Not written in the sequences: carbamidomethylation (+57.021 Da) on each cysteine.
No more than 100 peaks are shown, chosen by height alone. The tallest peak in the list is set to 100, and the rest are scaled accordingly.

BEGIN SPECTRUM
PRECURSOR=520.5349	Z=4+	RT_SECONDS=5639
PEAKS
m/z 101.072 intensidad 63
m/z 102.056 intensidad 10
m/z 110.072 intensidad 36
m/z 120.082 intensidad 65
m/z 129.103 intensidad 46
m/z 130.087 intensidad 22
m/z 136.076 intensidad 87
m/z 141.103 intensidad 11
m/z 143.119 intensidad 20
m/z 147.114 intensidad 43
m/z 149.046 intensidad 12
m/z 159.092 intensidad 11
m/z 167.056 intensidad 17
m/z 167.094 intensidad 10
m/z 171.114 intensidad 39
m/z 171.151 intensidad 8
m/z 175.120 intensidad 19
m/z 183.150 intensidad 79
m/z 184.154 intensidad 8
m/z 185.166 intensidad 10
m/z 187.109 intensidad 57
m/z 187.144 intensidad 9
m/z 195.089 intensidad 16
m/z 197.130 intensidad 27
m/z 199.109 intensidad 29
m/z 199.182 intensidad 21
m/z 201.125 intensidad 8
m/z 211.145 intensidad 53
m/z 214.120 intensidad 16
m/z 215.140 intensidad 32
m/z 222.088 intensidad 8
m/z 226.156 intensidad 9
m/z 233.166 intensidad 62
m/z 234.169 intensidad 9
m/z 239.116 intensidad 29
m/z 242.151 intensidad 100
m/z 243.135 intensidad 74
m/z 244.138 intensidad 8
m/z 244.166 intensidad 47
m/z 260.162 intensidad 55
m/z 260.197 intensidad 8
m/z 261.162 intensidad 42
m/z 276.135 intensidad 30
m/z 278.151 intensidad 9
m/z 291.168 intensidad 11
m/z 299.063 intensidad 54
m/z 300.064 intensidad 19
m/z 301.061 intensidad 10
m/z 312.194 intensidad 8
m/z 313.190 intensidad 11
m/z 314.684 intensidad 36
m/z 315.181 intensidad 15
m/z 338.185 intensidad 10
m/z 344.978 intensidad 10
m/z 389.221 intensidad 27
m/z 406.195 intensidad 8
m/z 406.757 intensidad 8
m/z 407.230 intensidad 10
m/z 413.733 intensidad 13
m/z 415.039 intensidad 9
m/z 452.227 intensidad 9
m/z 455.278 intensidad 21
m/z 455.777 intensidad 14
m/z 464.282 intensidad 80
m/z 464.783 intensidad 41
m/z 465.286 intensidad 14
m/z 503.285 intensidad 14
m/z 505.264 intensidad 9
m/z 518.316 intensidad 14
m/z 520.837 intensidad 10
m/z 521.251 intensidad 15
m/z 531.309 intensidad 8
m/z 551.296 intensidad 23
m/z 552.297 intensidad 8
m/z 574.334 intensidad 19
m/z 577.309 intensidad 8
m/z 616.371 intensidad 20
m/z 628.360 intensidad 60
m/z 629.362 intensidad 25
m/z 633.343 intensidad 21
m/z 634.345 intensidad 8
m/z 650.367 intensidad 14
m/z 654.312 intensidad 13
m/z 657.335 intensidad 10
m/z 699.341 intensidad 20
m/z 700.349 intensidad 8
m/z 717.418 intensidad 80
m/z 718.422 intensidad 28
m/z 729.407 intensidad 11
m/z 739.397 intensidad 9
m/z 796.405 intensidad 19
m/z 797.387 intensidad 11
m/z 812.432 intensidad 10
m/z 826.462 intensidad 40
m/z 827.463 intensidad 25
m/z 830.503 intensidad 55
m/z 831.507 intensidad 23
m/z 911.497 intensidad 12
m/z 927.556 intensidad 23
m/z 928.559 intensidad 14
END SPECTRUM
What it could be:
1. KHDIYVAVLSDVHCVVPK (0.90)
Elemental formula: C94H151N25O26S; Monoisotopic mass: 2078.0983 Da; Intensity explained: 13%; Backbone bonds with an ion: 5 of 17; Source protein: Rab GDP dissociation inhibitor (GDI1, A0A1D8PFX8); Location: 332-349
What each peak is: 147.11: y1, 244.17: y2, 739.40: y6, 577.31: y10²⁺, 657.34: b5, 129.10: y1-H2O, 130.09: y1-NH3, 226.16: y2-H2O, 110.07: immonium H, 136.08: immonium Y
Likely interfering peptide: LPLTLDQLK [z=2] - 211.15: b2, 260.20: y2, 503.29: y4, 616.37: y5, 717.42: y6, 830.50: y7, 927.56: y8

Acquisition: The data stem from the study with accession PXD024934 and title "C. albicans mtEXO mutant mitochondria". Species of origin: Candida albicans. For digestion, trypsin was used. The instrument was LTQ Orbitrap Elite, and the fragmentation method was HCD.